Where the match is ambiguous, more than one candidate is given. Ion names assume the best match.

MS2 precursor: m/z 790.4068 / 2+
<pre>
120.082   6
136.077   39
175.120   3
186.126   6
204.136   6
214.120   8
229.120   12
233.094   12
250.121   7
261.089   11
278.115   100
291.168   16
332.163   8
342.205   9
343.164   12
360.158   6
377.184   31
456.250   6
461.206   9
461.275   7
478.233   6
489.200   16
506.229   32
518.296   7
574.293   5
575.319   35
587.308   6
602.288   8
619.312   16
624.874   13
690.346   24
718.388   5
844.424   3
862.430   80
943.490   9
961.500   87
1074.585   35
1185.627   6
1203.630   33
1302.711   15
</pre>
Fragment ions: 278.115 = b2, 961.500 = y11, 862.430 = y10, 136.077 = Imm-Y, 1074.585 = y12, 575.319 = y7, 1203.630 = y13, 506.229 = b4, 377.184 = b3, 690.346 = y8, 291.168 = y3, 619.312 = b5, 489.200 = b4-NH3, 229.120 = int(VE), 343.164 = int(NVE), 261.089 = b2-NH3, 342.205 = int(VEI), 943.490 = y11-H2O, 602.288 = b5-NH3, 214.120 = int(NV), 250.121 = a2, 518.296 = y6, 461.275 = y5, 456.250 = int(NVEI), 1185.627 = y13-H2O, 360.158 = b3-NH3, 478.233 = a4, 204.136 = y2, 186.126 = y2-H2O, 718.388 = b6, 844.424 = y10-H2O
Sequence: YNVEIVATDGGGLSGK
ID confidence: confident
Alternative assignments: none close
Molecular formula: C68H110N18O25
Share of listed intensity explained: 90%
Backbone bonds with an ion: 11 of 15
Protein: Protocadherin beta-5 (PCDHB5, Q9Y5E4)
Organism: Homo sapiens
Observed mass: 1578.799 Da
Stretches of unproven order: Y1-N2, A7-T8, G12-L13, G15-K16

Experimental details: Taxon: Homo sapiens. Acquired with HCD fragmentation.